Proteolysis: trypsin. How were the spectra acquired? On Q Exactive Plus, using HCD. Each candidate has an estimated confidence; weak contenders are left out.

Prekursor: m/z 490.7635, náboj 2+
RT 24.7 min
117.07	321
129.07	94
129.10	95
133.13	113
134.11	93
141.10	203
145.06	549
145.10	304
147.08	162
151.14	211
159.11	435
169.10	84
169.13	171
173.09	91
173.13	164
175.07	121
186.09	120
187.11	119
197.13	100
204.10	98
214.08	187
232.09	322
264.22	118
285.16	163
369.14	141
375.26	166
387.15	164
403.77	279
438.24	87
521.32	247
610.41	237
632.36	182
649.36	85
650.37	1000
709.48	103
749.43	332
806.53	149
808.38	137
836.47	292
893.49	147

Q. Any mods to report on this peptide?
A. Yes: a SILAC label on K9.

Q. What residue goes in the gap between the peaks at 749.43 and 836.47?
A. Subtraction gives 87.04, which matches the residue mass of serine (S) (87.03).

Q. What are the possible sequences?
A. SGSVEEQLK(+4)
ID confidence: 99%

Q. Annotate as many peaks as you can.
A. a2 at 117.07, y1-H2O at 133.13, y1-NH3 at 134.11, b2 at 145.06, y1 at 151.14, internal SV-CO at 159.11, internal SV-H2O at 169.10, internal SV at 187.11, a3 at 204.10, b3-H2O at 214.08, b3 at 232.09, y2 at 264.22, internal EEQ-H2O at 369.14, y3-NH3 at 375.26, internal EEQ at 387.15, y8-H2O++ at 438.24, y4 at 521.32, y5-H2O at 632.36, y5 at 650.37, y6 at 749.43, y7 at 836.47, y8 at 893.49

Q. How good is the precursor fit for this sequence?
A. +0.1 ppm, based on a calculated m/z of 490.7635.